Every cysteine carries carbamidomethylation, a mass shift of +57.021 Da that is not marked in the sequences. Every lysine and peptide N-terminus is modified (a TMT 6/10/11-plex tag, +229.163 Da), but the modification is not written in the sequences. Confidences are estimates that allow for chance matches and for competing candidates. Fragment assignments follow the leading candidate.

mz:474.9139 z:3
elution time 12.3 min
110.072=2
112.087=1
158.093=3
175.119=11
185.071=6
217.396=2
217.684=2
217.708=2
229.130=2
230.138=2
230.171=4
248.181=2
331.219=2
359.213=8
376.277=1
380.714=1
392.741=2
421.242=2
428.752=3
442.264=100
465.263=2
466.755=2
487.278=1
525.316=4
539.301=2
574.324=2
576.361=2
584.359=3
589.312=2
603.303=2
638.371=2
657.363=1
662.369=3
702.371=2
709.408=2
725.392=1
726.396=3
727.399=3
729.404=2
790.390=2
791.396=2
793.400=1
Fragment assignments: 175.119 [y(1) +R], 574.324 [y(5)], 359.213 [b(1) +E], 487.278 [b(2) +Q], 702.371 [b(4) +SQ], 158.093 [y(1)-NH3], 331.219 [a(1)], 112.087 [imm(R-NH3)], 230.171 [tag ion]
Putative peptide: EQSQM[Oxidation]SVNVR (confidence 90%)
Theoretical neutral mass: 1421.7136 Da; Bond coverage: 5 of 9

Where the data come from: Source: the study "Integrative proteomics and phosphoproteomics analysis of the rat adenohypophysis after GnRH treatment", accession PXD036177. The sample was sourced from Rattus norvegicus. Recorded for this sample: material: adenohypophysis; multiplexed conditions: negative control and GnRH (gonadorelin) treated. The digesting enzyme was trypsin. Acquisition: HCD on Q Exactive HF.